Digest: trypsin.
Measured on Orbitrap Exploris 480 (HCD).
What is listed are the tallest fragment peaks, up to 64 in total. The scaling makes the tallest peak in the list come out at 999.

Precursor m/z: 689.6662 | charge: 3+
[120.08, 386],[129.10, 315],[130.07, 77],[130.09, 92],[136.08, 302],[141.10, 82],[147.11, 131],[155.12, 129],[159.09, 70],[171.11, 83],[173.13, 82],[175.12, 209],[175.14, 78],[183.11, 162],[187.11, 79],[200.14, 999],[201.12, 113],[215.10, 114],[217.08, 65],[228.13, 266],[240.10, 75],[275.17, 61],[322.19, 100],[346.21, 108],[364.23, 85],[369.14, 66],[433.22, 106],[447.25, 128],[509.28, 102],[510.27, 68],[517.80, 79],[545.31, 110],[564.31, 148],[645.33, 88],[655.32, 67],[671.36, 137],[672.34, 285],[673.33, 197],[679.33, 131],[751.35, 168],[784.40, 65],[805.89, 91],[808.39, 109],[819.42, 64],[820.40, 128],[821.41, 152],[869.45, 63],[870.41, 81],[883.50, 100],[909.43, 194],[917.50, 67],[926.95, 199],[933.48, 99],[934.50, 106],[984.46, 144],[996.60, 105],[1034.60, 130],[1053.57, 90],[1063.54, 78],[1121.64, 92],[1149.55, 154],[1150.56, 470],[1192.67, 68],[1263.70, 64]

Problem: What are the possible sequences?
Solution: VDLENRCQSLTEDLEFR - high, 99%

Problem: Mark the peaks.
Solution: y(1) = 175.12 | y(2) = 322.19 | y(4) = 564.31 | y(5) = 679.33 | y(6) = 808.39 | y(7) = 909.43 | y(13)(2+) = 805.89 | y(14)(2+) = 870.41 | y(15)(2+) = 926.95 | y(16)(2+) = 984.46 | b(2) = 215.10 | y(3)-H2O = 433.22 | a(2) = 187.11 | imm(F) = 120.08
Probable second peptide in the scan: KAVVM(+15.99)PLQLIQEQAASPNAEIHILK, 4+, precursor 690.14. Ions: y(1) = 147.11 | b(2) = 200.14 | b(5) = 545.31 | b(9) = 996.60 | y(9) = 1034.60 | y(11) = 1192.67 | y(12) = 1263.70